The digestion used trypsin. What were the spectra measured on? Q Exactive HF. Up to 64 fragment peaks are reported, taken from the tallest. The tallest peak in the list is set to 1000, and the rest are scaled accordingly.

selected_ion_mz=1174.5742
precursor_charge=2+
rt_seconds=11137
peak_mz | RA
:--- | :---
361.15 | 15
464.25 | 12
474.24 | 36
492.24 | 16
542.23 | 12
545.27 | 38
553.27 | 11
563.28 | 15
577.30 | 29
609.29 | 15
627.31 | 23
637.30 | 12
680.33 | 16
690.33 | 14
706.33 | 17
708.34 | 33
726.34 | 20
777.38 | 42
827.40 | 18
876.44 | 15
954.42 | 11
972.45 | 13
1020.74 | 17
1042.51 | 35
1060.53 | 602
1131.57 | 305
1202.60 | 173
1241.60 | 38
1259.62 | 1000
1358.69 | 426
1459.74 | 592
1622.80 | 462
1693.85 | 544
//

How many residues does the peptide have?
Peptide length = 23 residues.

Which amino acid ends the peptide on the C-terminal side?
Arginine [R].

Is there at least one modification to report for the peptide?
No, there is none to report.

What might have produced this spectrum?
  YSFSGIAYTVGAAPSVAETEATR (0.99)

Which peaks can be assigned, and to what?
- b5, 542.23
- y5, 577.30
- b6-H2O, 637.30
- y6, 706.33
- b7-H2O, 708.34
- b7, 726.34
- y7, 777.38
- y8, 876.44
- b9-H2O, 972.45
- y10-H2O, 1042.51
- y10, 1060.53
- y11, 1131.57
- y12, 1202.60
- y13-H2O, 1241.60
- y13, 1259.62
- y14, 1358.69
- y15, 1459.74
- y16, 1622.80
- y17, 1693.85

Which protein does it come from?
dTMP kinase (BN1205_050860, B9Q3B9, Toxoplasma gondii), residues 110 to 132.

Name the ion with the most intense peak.
It is y13 at m/z 1259.62: the last 13 residues (GAAPSVAETEATR), charge 1+.

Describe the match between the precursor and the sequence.
A theoretical m/z of 1174.5739 puts the error at +0.3 ppm.

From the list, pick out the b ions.
b5 and b7.